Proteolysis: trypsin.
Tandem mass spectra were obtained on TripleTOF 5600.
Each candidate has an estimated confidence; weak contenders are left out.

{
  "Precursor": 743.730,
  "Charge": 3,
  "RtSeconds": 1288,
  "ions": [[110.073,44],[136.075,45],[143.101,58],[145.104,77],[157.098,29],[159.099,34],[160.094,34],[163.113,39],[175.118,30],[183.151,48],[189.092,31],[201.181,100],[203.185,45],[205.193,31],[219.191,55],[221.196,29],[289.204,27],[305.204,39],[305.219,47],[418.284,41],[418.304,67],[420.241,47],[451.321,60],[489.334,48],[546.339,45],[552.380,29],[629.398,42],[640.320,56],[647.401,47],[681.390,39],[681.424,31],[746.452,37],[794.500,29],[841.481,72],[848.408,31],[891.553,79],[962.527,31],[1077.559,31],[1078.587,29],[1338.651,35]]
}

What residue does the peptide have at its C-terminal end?
The residue is lysine (K).

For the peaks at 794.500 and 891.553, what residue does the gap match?
The gap comes to 97.053. The residue that fits is proline (P), residue mass 97.053.

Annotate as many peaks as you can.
{"451.32": "y(1)", "794.50": "y(4)", "891.55": "y(5)", "418.30": "b(1)", "489.33": "b(2)", "647.40": "b(4)", "1077.56": "b(8)", "1338.65": "b(10)", "629.40": "b(4)-H2O"}

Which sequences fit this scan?
#1 [iTRAQ8plex]-IAGTVSEDTC[Carbamidomethyl]PLETK[iTRAQ8plex] (almost certain, 99%)

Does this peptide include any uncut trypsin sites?
No missed sites.

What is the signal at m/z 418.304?
The annotation at m/z 418.304 is b(1), which stands for the first residue (I), charge 1+.